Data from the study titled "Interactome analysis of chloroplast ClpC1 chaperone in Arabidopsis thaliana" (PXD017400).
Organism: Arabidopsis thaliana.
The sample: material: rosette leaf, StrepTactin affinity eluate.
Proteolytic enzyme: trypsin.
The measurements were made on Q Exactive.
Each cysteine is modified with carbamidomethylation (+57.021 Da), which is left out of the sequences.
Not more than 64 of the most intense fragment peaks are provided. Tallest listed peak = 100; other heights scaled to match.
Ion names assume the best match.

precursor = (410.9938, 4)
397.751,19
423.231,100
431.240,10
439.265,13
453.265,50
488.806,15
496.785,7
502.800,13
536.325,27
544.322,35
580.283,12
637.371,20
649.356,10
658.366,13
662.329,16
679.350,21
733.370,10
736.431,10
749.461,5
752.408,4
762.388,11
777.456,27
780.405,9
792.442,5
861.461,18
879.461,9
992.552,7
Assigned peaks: 423.231 y(3), 536.325 y(4), 637.371 y(5), 736.431 y(6), 658.366 y(11)^2, 777.456 b(7), 453.265 b(8)^2, 502.800 b(9)^2, 649.356 y(11)-H2O^2, 544.322 b(10)-H2O^2
Best candidate: ILVKEGHQVTLFTR
Chance of being right: 0.90
Modifications: none | Calculated mass: 1639.9410 Da | Intensity explained: 61% | Bonds covered: 6 of 13 | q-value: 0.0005 | Observed mass: 1639.946 Da